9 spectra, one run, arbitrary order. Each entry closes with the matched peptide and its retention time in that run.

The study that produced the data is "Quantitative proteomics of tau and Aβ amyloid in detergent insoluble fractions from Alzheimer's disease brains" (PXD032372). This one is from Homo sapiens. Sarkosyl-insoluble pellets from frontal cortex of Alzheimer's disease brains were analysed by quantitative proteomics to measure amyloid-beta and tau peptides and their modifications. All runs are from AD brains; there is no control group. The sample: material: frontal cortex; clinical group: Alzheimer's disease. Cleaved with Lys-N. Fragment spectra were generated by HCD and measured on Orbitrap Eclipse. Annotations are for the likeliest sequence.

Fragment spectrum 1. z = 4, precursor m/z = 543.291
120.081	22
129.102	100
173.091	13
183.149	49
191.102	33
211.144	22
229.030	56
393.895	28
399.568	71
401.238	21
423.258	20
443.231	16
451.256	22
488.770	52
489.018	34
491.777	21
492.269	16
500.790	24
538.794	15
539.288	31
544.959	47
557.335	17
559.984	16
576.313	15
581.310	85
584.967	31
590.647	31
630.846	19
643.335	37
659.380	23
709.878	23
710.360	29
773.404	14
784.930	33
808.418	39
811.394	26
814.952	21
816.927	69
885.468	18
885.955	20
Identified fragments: b15++ 816.927, b15+++ 544.959, b15-NH3++ 808.418, y2+ 191.102, b16+++ 590.647, y7+ 710.360, y8+ 811.394, b9++ 500.790, b8++ 451.256, b9-H2O++ 491.777, y4+ 401.238, b11++ 630.846, b16++ 885.468, b10++ 557.335, b9-NH3++ 492.269, precursor-H2O++++ 538.794, b7+ 773.404, y2-H2O+ 173.091
Proposed sequence: KC[Carbamidomethyl]RSAGIKVIM[Oxidation]VTGDHPITA (prob. 0.99)
tR = 44.7 min

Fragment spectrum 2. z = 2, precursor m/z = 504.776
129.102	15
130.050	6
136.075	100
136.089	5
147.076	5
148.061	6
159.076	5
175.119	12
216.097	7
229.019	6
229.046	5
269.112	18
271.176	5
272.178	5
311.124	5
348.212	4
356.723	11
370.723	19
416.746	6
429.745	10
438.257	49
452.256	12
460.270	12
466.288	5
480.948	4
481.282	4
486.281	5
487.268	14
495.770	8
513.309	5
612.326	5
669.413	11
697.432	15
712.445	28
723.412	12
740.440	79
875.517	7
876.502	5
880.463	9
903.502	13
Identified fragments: imm. Y 136.075, b7+ 740.440, a7+ 712.445, b7++ 370.723, y2+ 269.112, b8+ 903.502, b7-NH3+ 723.412, b8++ 452.256, b6+ 669.413, y8+ 880.463, precursor-H2O++ 495.770, b4+ 513.309
Proposed sequence: KLRDVGAYS (prob. 0.99)
tR = 24.6 min

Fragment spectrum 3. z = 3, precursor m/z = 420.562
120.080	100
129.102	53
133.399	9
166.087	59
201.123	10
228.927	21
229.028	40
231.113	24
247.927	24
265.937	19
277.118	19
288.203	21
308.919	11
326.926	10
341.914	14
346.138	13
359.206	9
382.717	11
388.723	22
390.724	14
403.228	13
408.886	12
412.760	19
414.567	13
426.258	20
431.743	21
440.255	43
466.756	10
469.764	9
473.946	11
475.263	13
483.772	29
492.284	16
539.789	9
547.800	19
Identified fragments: imm. F 120.080, y1+ 166.087, b2++ 129.102, b7++ 440.255, b8++ 483.772, b7-NH3++ 431.743, b9++ 547.800, y2-NH3+ 277.118, b6++ 390.724, b8-NH3++ 475.263
Proposed sequence: KKKHEEVSQF (prob. 0.99)
tR = 18.4 min

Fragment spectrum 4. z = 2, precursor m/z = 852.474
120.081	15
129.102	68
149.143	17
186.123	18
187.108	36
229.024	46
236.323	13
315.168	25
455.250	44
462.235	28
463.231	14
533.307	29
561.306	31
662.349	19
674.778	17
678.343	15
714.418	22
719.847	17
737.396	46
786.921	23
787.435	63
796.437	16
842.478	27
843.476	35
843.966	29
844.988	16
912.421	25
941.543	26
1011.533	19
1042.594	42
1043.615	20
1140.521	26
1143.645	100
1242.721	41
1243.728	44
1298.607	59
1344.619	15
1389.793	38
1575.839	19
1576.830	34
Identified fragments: y11+ 1143.645, b14++ 737.396, y12+ iso1 1243.728, y10+ 1042.594, y12+ 1242.721, y13+ 1389.793, precursor-H2O++ 843.476, y15+ iso1 1576.830, b5+ 561.306, a5+ 533.307, precursor-NH3++ 843.966, b4+ 462.235, y8+ 842.478, y9+ 941.543, b3+ 315.168, b15++ 786.921, y7+ 714.418, b6+ 662.349, y15+ 1575.839, b2+ 186.123, imm. F 120.081
Proposed sequence: KGEFVTTVQQRGAAVI (prob. 0.99)
tR = 57.9 min

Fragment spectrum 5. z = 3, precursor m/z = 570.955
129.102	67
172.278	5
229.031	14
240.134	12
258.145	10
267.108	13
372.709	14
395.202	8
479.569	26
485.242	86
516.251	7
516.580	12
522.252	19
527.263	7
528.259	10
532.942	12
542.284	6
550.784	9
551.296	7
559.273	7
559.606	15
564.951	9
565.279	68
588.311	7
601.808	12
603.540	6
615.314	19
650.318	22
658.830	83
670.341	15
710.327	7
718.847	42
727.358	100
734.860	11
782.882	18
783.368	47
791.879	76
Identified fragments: y12++ 727.358, y8-H2O++ 485.242, y11++ 658.830, y13++ 791.879, precursor-NH3+++ 565.279, y13-NH3++ 783.368, y12-NH3++ 718.847, y11-NH3++ 650.318, y10++ 615.314, y13-H2O++ 782.882, y6++ 372.709, internal EH 267.108, b2-H2O+ 240.134, b2+ 258.145, y13+++ 528.259, y9++ 550.784, precursor-H2O+++ 564.951, b3+ 395.202, y5+ 588.311, y9-NH3++ 542.284
Proposed sequence: KEHSELQDRLERGN (prob. 0.99)
tR = 23.7 min

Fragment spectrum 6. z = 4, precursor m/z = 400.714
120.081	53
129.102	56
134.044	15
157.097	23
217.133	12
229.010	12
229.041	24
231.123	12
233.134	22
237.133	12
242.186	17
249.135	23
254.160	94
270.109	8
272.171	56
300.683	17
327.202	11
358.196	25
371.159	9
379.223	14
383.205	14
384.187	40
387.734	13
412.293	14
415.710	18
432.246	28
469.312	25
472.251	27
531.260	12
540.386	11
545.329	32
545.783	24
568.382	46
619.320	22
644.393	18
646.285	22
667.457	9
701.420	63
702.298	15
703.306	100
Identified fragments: imm. F 120.081, y8++ 472.251, y6++ 358.196, y9++ 545.783, b2-NH3+ 249.135, y10++ 619.320, y7++ 415.710, y5++ 300.683
Proposed sequence: KHPFFLDDRRTPA (prob. 0.99)
tR = 38.4 min

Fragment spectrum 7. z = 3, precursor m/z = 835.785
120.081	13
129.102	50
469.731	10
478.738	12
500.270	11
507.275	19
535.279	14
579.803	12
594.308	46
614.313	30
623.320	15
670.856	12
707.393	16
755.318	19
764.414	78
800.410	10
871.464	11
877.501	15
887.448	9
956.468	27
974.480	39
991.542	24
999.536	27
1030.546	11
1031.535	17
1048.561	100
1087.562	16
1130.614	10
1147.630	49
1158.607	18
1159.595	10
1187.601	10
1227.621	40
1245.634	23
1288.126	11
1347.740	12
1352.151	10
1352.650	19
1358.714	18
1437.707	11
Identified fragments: y11+ 1048.561, y8+ 764.414, y1-H2O+ 129.102, y12+ 1147.630, y6+ 594.308, b13-H2O+ 1227.621, b10+ 974.480, b13-H2O++ 614.313, b10-H2O+ 956.468, y10+ 991.542, b13+ 1245.634, y5+ 507.275, b12+ 1158.607, b14+ 1358.714, y11-NH3+ 1031.535, y7+ 707.393, b11+ 1087.562, y9+ 877.501, b13++ 623.320, b11-H2O++ 535.279, b10-H2O++ 478.738, b12++ 579.803, y14+ 1347.740, b14-H2O++ 670.856, b18++ 871.464, y11-H2O+ 1030.546, b8+ 800.410, y12-NH3+ 1130.614, b9+ 887.448
Proposed sequence: KALGSDLDSSLASLVGNLGISGTTTK (prob. 0.99)
tR = 104.2 min

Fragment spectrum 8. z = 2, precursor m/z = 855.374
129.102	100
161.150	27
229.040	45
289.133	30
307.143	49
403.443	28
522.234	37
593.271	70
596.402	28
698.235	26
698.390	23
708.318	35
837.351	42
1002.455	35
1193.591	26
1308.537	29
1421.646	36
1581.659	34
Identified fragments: y1-H2O+ 129.102, y5+ 593.271, y2+ 307.143, y4+ 522.234, b8+ 1002.455, y13+ 1581.659, b2+ 289.133, y11+ 1308.537
Proposed sequence: KC[Carbamidomethyl]LDENLEDASQC[Carbamidomethyl]K (prob. 0.99)
tR = 34.9 min

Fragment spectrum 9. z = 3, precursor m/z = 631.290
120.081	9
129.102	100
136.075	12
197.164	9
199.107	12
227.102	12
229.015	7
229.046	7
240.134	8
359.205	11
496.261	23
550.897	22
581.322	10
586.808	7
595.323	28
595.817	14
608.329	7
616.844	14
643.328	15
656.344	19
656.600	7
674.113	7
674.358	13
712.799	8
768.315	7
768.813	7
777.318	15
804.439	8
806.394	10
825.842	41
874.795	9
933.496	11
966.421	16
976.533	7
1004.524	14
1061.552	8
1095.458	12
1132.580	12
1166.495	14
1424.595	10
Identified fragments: y13++ 825.842, y4+ 496.261, y13+++ 550.897, y7+ 966.421, y5+ 643.328, y12++ 777.318, y9+ 1166.495, y8+ 1095.458, imm. Y 136.075, y3+ 359.205, y11+ 1424.595, y6+ 806.394, imm. F 120.081, y11++ 712.799, y12-NH3++ 768.813, y12-H2O++ 768.315
Proposed sequence: KLPEEEAEC[Carbamidomethyl]YFHSRP (prob. 0.99)
tR = 52.0 min